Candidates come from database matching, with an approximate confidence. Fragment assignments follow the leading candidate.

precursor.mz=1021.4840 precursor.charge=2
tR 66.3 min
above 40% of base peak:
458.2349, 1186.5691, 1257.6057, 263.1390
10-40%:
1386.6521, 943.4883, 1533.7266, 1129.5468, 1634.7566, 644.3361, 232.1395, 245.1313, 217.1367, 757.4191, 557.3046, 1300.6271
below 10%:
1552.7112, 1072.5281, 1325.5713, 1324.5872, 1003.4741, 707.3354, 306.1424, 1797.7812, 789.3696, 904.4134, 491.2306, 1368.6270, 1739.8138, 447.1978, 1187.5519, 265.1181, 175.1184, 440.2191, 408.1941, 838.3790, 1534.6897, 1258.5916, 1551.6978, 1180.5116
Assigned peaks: 175.12 [y1 +R] | 232.14 [y2 +G] | 458.23 [y4 +PE] | 557.30 [y5 +V] | 644.34 [y6 +S] | 757.42 [y7 +L] | 943.49 [y9 +GE] | 1072.53 [y10 +E] | 1129.55 [y11 +G] | 1186.57 [y12 +G] | 1257.61 [y13 +A] | 1386.65 [y14 +E] | 1533.73 [y15 +F] | 1634.76 [y16 +T] | 245.13 [b2 +ML] | 408.19 [b3 +Y] | 440.22 [y4-H2O] | 1368.63 [y14-H2O] | 491.23 [b4-H2O] | 838.38 [b7-H2O] | 217.14 [a2] | 265.12 [internal-YT]
Candidate peptides: {"MLYTFEAGGEGELSVPEGR": 0.99}
Modified residues: none
Molecular formula: C89H136N22O31S
Calculated mass: 2040.9463 Da
Explained intensity: 75%
Cleavages seen: 15 of 18
Source protein: Protein BZZ1 (SMACR_03228, A0A8S8ZU97)
Position in protein: 580-598
Taxon: Sordaria macrospora
Order taken from the database: M1-L2, G11-E12, P16-E17

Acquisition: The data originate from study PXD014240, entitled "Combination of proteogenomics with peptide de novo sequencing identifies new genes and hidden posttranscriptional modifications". Taxon: Sordaria macrospora. Sample details: strain: R19027 (wild type); genotype: wild type; genome: PRJNA391581; material: mycelium; time: 7 days; medium: BMM liquid medium; method: trypsin digestion, pH 8. Peptides were generated by digestion with trypsin.